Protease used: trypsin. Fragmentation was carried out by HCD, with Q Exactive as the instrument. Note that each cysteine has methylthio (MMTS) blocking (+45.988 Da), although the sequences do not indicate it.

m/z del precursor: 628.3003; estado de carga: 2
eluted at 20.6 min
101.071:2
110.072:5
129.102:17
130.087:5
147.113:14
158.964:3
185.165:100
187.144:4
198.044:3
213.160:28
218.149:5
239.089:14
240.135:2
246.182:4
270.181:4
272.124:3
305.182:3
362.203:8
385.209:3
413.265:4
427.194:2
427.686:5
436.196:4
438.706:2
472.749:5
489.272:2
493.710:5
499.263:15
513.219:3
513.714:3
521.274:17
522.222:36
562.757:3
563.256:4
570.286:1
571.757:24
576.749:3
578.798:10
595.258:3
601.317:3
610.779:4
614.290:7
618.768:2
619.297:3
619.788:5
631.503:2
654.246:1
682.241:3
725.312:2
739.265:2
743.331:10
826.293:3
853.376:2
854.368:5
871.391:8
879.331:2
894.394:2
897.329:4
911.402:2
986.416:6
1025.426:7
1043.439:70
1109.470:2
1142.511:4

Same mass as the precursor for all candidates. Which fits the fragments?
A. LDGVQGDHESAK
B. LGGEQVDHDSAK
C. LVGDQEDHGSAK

C fits best. For the b and y ions, the match counts are 11 for A, 6 for B and 19 for C.

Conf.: 99%
Fragment matches: 101.07 is Q immonium, 110.07 is H immonium, 129.10 is y1-H2O, 130.09 is y1-NH3, 147.11 is y1, 185.17 is a2, 213.16 is b2, 218.15 is y2, 270.18 is b3, 272.12 is VGD internal, 305.18 is y3, 362.20 is y4, 385.21 is b4, 427.19 is y8-H2O 2+, 427.69 is y8-NH3 2+, 436.20 is y8 2+, 493.71 is y9 2+, 499.26 is y5, 513.22 is y10-H2O 2+, 513.71 is y10-NH3 2+, 522.22 is y10 2+, 562.76 is y11-H2O 2+, 563.26 is y11-H2O 2+ isotope, 571.76 is y11 2+, 614.29 is y6, 619.30 is precursor-H2O 2+, 619.79 is precursor-NH3 2+, 743.33 is y7, 853.38 is y8-H2O, 854.37 is y8-NH3, 871.39 is y8, 894.39 is b8, 986.42 is y9, 1025.43 is y10-H2O, 1043.44 is y10, 1142.51 is y11